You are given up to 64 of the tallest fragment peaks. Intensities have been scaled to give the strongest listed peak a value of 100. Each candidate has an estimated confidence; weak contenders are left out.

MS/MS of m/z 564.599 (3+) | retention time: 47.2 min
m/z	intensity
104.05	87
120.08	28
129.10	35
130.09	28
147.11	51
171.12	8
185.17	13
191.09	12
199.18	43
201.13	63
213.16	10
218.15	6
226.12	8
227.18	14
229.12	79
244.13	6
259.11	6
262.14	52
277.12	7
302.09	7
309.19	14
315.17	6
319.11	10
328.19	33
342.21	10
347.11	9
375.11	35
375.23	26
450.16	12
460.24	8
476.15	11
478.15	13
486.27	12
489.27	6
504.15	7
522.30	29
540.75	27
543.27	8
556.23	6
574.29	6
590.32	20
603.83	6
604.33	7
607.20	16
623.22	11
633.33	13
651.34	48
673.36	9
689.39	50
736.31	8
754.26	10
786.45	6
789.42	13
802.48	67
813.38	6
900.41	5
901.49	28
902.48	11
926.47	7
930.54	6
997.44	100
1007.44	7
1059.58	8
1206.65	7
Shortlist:
  M(ox)AFDN(deam)GILDHDDLAK [25%]
  something unlisted [75%]
Precursor neutral mass: 1690.775 Da
What each peak is: Imm-M at 104.05; Imm-F at 120.08; y1-H2O at 129.10; y1-NH3 at 130.09; y1 at 147.11; a2 at 191.09; y2-NH3 at 201.13; y2 at 218.15; y5-H2O at 543.27; y7 at 813.38; y8 at 926.47

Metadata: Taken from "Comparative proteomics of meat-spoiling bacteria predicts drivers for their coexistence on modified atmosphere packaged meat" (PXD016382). Conditions of this sample: material: bacterial cells; medium: meat simulation medium; time: exponential growth phase. Enzymatic digestion was performed using trypsin. Spectra from Q Exactive HF-X, fragmentation method HCD.